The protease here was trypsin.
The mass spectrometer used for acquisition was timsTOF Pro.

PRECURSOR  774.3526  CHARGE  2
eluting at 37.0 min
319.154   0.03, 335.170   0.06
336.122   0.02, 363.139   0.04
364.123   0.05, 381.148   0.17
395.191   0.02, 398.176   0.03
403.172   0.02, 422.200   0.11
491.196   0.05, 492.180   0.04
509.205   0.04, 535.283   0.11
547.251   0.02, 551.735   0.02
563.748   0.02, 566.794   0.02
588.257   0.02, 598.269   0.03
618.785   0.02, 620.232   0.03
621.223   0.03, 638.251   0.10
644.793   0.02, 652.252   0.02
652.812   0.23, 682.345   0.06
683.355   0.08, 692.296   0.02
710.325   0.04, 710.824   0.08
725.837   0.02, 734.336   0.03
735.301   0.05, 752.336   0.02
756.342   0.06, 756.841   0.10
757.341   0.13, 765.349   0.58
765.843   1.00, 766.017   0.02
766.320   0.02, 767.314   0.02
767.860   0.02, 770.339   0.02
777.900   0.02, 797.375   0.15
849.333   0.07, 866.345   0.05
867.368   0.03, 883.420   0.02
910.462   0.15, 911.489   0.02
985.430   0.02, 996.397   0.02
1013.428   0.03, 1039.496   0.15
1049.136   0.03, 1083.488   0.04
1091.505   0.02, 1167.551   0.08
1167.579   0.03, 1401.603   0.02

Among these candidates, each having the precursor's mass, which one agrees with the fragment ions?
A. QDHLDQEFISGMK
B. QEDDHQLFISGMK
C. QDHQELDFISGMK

C (QDHQELDFISGMK). Compare the matched b and y ions: 9 for A, 6 for B and 14 for C.

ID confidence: 99%
Interpreted peaks: 335.17 = y3; 363.14 = b3-H2O; 364.12 = b3-NH3; 381.15 = b3; 422.20 = y4; 491.20 = b4-H2O; 492.18 = b4-NH3; 509.21 = b4; 535.28 = y5; 563.75 = b9^2; 598.27 = b10-H2O^2; 620.23 = b5-H2O; 621.22 = b5-NH3; 638.25 = b5; 652.81 = y11^2; 682.35 = y6; 692.30 = b12-H2O^2; 710.33 = y12^2; 765.35 = p-H2O^2; 765.84 = p-NH3^2; 797.38 = y7; 849.33 = b7-NH3; 866.35 = b7; 910.46 = y8; 985.43 = a8; 996.40 = b8-NH3; 1013.43 = b8; 1039.50 = y9; 1167.58 = y10; 1401.60 = b12